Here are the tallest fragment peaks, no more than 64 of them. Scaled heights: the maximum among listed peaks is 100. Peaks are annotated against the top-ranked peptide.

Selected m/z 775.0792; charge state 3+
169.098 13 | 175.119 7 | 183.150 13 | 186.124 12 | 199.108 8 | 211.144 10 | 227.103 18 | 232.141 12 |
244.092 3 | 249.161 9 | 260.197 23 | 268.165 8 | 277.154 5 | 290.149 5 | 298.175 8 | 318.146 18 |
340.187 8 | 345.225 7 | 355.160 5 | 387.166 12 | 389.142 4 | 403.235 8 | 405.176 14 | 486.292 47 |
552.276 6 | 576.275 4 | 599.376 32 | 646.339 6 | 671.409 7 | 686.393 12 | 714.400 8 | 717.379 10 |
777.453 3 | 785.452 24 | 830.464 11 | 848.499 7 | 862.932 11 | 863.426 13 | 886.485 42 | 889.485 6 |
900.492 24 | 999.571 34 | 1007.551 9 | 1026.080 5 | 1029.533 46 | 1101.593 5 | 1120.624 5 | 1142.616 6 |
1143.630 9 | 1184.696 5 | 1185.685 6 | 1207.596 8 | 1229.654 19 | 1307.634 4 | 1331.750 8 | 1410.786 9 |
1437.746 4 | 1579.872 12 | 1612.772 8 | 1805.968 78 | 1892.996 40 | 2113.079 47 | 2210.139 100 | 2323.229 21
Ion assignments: 183.150 a2; 199.108 internal-PE-CO; 211.144 b2; 227.103 internal-PE; 260.197 y2; 268.165 b3; 318.146 internal-PGY; 340.187 internal-LPE; 405.176 internal-PGYS; 486.292 y4; 599.376 y5; 714.400 y6; 862.932 b15^2; 863.426 b15^2 13C; 886.485 y8; 999.571 y9; 1184.696 y10; 1307.634 b11-NH3; 1331.750 y11; 1437.746 b12; 1579.872 y13; 1805.968 y15; 1892.996 y16; 2113.079 y18; 2210.139 y19; 2323.229 precursor
Sequence: LPGYSPETFFK[Carbamidomethyl]LTADLPELK
Confidence in the match: 90%
Competing matches: none
Modifications: carbamidomethylation on K11 | Calculated monoisotopic mass: 2322.2148 Da | Explained intensity: 63% | Bonds covered: 14 of 19 | From protein: Vitellogenin (NEMVEDRAFT_v1g205229, A7S177) | Residues: 1173-1192 | Order taken from the database: P6-E7, T8-F9, T13-A14, P17-E18, L19-K20

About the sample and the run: The sample derives from Nematostella vectensis. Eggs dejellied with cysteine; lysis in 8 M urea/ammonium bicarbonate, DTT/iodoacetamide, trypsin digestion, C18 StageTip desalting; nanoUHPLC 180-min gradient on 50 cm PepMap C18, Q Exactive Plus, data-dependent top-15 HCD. Digestion of the proteins employed trypsin. Charge deconvolution was applied to those fragments whose charge was readable.